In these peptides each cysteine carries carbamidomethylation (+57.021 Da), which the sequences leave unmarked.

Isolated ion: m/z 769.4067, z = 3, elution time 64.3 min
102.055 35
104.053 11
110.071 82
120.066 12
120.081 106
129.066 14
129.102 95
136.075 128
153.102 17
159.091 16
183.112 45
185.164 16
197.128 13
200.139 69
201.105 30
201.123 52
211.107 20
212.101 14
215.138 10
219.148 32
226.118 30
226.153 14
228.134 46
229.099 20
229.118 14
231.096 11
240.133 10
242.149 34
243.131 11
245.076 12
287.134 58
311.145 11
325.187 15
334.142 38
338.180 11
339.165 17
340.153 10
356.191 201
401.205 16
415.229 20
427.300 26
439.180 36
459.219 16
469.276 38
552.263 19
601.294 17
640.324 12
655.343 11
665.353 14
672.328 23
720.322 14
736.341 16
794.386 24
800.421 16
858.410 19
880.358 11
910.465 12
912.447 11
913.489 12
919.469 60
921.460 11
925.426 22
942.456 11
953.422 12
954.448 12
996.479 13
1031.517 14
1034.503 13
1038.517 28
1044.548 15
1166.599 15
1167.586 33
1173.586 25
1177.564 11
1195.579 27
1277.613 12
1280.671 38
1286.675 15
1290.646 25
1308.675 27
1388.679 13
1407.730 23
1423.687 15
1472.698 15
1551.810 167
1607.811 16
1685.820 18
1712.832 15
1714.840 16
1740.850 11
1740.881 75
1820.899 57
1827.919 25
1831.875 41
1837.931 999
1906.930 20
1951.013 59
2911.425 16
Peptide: NLQIPPEDLIEMLKAGEKPNG (near certain, 99%)
Elemental formula: C101H168N26O33S
Precursor error: -0.2 ppm
Matched intensity: 56%
Cleavages seen: 12 of 20
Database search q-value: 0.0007
From protein: Secretogranin-2 (Scg2, Q03517)
Species: Mus musculus
Stretches of unproven order: N1-L2, P6-L9, M12-L13, G16-E17, P19-G21
Fragment ions: imm E at 102.055 | imm M at 104.053 | int AG at 129.066 | a2 at 200.139 | int DL-CO at 201.123 | b2-NH3 at 211.107 | int PN at 212.101 | int KP at 226.153 | b2 at 228.134 | int DL at 229.118 | int LQ at 242.149 | int ED at 245.076 | y3 at 287.134 | b3-H2O at 338.180 | b3-NH3 at 339.165 | b3 at 356.191 | y4 at 415.229 | int PPED at 439.180 | b4 at 469.276 | int PPEDL at 552.263 | y6 at 601.294 | int PPEDLI at 665.353 | y7 at 672.328 | y8 at 800.421 | y17-H2O 2+ at 910.465 | y17 2+ at 919.469 | y10 at 1044.548 | y11 at 1173.586 | y12 at 1286.675 | y16 at 1740.881 | y17-NH3 at 1820.899 | y17 at 1837.931 | y18 at 1951.013

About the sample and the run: Species listed for the study: Homo sapiens and Mus musculus. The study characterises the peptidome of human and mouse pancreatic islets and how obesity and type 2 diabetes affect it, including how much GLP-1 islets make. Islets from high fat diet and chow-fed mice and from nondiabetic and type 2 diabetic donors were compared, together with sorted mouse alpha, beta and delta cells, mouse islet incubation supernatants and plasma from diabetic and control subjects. No protease step here; the peptides were measured undigested. The peptides were measured on Q Exactive.